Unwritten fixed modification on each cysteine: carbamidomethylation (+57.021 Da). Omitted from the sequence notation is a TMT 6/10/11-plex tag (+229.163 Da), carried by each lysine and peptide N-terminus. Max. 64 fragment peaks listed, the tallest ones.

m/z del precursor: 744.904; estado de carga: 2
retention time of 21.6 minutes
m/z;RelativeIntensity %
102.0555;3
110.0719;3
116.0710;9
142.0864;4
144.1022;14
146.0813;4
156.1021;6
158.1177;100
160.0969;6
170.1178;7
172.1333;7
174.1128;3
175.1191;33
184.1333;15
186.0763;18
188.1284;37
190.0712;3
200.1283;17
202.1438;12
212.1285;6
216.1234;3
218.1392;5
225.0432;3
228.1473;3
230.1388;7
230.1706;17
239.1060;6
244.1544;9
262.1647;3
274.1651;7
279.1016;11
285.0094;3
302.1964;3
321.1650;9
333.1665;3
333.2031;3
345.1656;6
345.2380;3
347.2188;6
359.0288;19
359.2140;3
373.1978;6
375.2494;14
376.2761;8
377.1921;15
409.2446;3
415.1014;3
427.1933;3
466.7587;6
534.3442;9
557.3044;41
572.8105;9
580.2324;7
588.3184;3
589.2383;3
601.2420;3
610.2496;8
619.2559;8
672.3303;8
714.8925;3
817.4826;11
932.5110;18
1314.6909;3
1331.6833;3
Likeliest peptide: DKDDLGPDR
Match confidence: highly likely
Calculated monoisotopic mass: 1487.7986 Da
Share of listed intensity explained: 24%
Bond coverage: 4 of 8
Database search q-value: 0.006
Organism: Mus musculus
Neutral mass: 1487.793 Da
Order not shown by the fragments: K2-D3, L5-D8
Fragment annotation: 557.3044 -> y5 | 175.1191 -> y1 | 932.5110 -> b4 | 230.1706 -> tag ion | 817.4826 -> b3 | 572.8105 -> y8 2+ | 672.3303 -> y6 | 466.7587 -> b4 2+ | 1314.6909 -> b8 | 588.3184 -> internal KDD | 427.1933 -> y4-NH3

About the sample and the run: Organism(s): Mus musculus. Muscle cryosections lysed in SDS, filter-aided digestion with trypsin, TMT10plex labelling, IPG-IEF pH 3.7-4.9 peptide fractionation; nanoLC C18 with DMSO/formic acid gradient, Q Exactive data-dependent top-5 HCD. Proteins were proteolysed with trypsin. How were the spectra acquired? On Q Exactive, using HCD.